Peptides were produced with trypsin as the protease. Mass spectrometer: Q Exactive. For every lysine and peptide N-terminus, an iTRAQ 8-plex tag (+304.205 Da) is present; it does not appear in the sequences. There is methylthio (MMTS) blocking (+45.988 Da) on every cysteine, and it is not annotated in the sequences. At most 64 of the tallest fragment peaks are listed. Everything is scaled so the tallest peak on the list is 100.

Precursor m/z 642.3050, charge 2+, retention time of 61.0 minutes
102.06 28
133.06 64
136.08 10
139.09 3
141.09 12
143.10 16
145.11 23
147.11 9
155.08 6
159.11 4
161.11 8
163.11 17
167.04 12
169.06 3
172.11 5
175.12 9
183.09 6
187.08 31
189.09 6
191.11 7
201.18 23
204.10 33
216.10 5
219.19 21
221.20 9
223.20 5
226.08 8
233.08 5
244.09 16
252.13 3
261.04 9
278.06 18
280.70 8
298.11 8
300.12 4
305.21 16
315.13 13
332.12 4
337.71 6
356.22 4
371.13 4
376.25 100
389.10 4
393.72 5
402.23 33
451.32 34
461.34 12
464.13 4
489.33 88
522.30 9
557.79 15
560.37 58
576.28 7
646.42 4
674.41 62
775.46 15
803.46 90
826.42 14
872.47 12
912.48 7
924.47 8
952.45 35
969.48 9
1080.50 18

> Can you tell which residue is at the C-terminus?
Asparagine (N)

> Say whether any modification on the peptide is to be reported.
No, none to report.

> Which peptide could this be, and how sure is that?
  AIANECQAN: confident, 99%

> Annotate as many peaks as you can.
244.09 int(NE) | 278.06 int(CQ) | 305.21 whole tag | 315.13 y3-NH3 | 376.25 b1 | 461.34 a2 | 464.13 y4-NH3 | 489.33 b2 | 560.37 b3 | 646.42 a4 | 674.41 b4 | 775.46 a5 | 803.46 b5 | 952.45 b6 | 1080.50 b7

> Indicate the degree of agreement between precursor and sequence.
The theoretical value, m/z 642.3049, yields a relative error of +0.1 ppm.

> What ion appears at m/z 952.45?
That's b6 at m/z 952.45, in other words the first 6 residues (AIANEC), charge 1+.

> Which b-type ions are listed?
b1, b2, b3, b4, b5, b6 and b7.

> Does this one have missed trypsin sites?
No, none.